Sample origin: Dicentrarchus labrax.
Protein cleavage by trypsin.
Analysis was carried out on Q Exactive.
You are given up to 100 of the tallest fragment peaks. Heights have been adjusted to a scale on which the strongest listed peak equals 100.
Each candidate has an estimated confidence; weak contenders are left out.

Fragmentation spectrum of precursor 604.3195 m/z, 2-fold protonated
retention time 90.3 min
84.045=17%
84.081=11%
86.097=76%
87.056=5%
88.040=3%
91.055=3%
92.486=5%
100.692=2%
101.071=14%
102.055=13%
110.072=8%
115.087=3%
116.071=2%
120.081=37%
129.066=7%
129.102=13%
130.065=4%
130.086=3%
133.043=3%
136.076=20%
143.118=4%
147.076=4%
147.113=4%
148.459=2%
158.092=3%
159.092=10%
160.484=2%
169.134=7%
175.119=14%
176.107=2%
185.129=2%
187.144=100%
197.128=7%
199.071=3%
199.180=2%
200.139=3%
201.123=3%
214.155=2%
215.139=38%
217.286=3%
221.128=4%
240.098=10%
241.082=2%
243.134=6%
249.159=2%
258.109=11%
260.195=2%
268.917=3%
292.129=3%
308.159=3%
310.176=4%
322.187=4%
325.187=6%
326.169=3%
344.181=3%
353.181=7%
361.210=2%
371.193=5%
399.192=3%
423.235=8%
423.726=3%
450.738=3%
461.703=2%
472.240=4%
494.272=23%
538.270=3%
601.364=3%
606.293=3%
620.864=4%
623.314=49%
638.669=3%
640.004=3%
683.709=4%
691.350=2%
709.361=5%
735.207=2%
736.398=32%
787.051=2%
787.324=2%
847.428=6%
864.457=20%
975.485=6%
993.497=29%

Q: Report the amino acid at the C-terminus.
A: Arginine, i.e. R.

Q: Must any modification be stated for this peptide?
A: No, none.

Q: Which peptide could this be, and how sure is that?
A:
1) TLEQIEATFR (prob. 99%)

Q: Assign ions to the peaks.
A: 84.045 immonium E-H2O | 86.097 immonium L/I | 101.071 immonium Q | 102.055 immonium E | 120.081 immonium F | 158.092 y1-NH3 | 175.119 y1 | 187.144 a2 | 197.128 b2-H2O | 215.139 b2 | 240.098 int EQ-H2O | 243.134 int LE | 258.109 int EQ | 322.187 y2 | 326.169 b3-H2O | 344.181 b3 | 353.181 int LEQ-H2O | 371.193 int LEQ | 423.235 y3 | 423.726 y7-H2O++ | 472.240 b4 | 494.272 y4 | 606.293 y5-NH3 | 623.314 y5 | 736.398 y6 | 847.428 y7-NH3 | 864.457 y7 | 975.485 y8-H2O | 993.497 y8

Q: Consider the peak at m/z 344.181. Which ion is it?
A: For m/z 344.181, the assignment is b3: the first 3 residues (TLE), charge 1+.